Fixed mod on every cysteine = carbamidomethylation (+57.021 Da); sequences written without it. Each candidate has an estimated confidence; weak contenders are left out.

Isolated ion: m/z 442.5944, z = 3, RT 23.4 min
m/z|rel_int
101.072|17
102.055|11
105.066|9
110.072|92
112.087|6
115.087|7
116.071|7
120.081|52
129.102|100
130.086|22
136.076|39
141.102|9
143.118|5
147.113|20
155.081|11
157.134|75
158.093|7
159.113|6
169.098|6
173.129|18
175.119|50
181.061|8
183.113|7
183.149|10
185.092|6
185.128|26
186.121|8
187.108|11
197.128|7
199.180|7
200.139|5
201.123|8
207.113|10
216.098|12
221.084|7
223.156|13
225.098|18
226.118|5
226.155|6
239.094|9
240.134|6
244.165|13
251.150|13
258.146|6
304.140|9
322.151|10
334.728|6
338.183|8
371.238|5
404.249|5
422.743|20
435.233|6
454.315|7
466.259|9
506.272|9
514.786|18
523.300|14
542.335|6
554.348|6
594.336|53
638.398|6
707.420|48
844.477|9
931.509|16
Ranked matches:
1) AIIPSHLAYGKR (0.99)
Monoisotopic mass: 1324.7616 Da | From protein: Peptidyl-prolyl cis-trans isomerase FKBP11 (FKBP11, Q9NYL4) | Organism: Homo sapiens | Measured neutral mass: 1324.761 Da | Stretches of unproven order: A1-I2, Y9-K11
Fragment assignments:
* 175.119 = y1 +R
* 523.300 = y4 +YGK
* 594.336 = y5 +A
* 707.420 = y6 +L
* 844.477 = y7 +H
* 422.743 = y7²⁺
* 931.509 = y8 +S
* 466.259 = y8²⁺
* 514.786 = y9²⁺ +P
* 185.128 = b2 +AI
* 158.093 = y1-NH3
* 506.272 = y4-NH3
* 157.134 = a2
* 185.092 = int PS
* 223.156 = int HL-CO
* 225.098 = int SH
* 251.150 = int HL
* 304.140 = int PSH-H2O
* 322.151 = int PSH
* 338.183 = int SHL
* 435.233 = int IPSH
* 110.072 = imm(H)
* 112.087 = imm(R-NH3)
* 136.076 = imm(Y)

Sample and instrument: The sample material stems from Homo sapiens. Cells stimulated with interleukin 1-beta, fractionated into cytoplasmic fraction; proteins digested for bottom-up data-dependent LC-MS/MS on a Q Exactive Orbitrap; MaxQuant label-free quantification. Experimental condition: strain: HUVEC (primary human umbilical vein endothelial cells); material: endothelial cells; treatment: interleukin 1-beta; extract: cytoplasmic fraction; method: Q Exactive, data-dependent acquisition, label-free. Cleaved with trypsin. The fragments were produced by HCD.